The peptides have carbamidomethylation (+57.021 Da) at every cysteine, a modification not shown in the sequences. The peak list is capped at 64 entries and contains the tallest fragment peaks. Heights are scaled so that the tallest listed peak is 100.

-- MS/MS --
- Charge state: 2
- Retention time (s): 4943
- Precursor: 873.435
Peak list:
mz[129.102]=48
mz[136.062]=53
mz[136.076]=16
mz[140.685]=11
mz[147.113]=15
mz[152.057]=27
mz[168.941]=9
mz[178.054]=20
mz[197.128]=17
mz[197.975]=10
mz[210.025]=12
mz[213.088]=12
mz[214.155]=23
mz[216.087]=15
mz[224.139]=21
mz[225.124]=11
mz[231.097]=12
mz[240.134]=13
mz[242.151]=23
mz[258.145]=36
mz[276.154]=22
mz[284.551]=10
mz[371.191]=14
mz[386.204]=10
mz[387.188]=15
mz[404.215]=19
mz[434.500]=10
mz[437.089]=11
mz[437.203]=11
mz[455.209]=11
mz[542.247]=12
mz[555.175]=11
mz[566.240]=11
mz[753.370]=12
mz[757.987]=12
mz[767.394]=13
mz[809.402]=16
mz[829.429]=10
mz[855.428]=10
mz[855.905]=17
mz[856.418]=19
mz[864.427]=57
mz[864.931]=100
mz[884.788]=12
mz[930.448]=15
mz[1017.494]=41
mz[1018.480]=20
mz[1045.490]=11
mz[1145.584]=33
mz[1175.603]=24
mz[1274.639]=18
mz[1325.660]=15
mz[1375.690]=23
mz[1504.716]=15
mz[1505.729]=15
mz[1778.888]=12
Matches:
1. QLETEKSYSYLQEK [0.99]
Mods: none
Monoisotopic mass: 1744.8519 Da
Backbone bonds with an ion: 11 of 13
Observed mass: 1744.855 Da
Order taken from the database: S9-L11
Fragment ions: 129.102: y_1-H2O, 136.076: Imm-Y, 147.113: y_1, 213.088: ET-H2O internal, 214.155: a_2, 224.139: b_2-H2O, 225.124: b_2-NH3, 231.097: ET internal, 242.151: b_2, 258.145: y_2-H2O, 276.154: y_2, 371.191: b_3, 386.204: y_3-H2O, 387.188: y_3-NH3, 404.215: y_3, 455.209: b_4-NH3, 767.394: y_6, 809.402: y_13++, 864.427: precursor-H2O++, 864.931: precursor-NH3++, 930.448: y_7, 1017.494: y_8, 1145.584: y_9, 1274.639: y_10, 1375.690: y_11, 1504.716: y_12, 1505.729: y_12 isotope

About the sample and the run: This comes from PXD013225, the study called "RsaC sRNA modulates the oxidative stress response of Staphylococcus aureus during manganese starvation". The analysed material came from Staphylococcus aureus. Sample details: material: cytoplasmic proteins; method: label-free nanoLC-MS/MS. Peptides were produced with trypsin as the protease.